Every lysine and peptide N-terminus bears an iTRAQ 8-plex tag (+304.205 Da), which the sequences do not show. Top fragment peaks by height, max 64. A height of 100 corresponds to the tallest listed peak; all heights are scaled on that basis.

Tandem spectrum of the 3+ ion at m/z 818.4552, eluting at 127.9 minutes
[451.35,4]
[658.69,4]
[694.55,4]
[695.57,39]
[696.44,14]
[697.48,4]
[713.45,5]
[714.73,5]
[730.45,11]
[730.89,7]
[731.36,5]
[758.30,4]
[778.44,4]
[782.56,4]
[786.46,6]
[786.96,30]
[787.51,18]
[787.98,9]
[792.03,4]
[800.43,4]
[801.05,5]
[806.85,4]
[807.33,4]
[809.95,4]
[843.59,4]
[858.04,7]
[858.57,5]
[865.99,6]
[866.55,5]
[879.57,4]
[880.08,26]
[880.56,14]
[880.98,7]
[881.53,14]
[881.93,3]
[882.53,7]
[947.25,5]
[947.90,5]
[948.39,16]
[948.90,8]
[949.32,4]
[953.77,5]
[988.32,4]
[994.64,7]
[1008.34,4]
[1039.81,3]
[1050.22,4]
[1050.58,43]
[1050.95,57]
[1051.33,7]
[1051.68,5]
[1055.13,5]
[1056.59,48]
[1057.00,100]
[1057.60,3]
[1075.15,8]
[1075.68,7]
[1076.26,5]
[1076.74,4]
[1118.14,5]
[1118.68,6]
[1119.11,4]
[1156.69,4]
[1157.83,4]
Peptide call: FKEANNFLWPFK (85%)
Molecular formula: C98[13C]21H177N26[15N]3O26
Explained intensity: 19%
Bonds covered: 4 of 11
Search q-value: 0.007
Ion assignments: 451.35 -> y1, 695.57 -> y3, 696.44 -> y3 iso1, 730.45 -> b7²⁺, 786.96 -> b8²⁺, 880.08 -> b9²⁺, 994.64 -> y5

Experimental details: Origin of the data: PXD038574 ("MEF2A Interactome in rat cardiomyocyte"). The sample comes from Rattus norvegicus. Recorded for this sample: strain: Sprague Dawley; material: primary neonatal cardiomyocytes; treatment: anti-Flag immunoprecipitation; medium: DMEM/F12 with 10% fetal bovine serum; mixed conditions: 3 Flag-MEF2A transfected and 3 non-transfected control IPs. Protein cleavage by trypsin. Peptides were fragmented with CID and the spectra were recorded on Orbitrap Fusion. Fragment masses are of low resolution, good to about 0.5 m/z.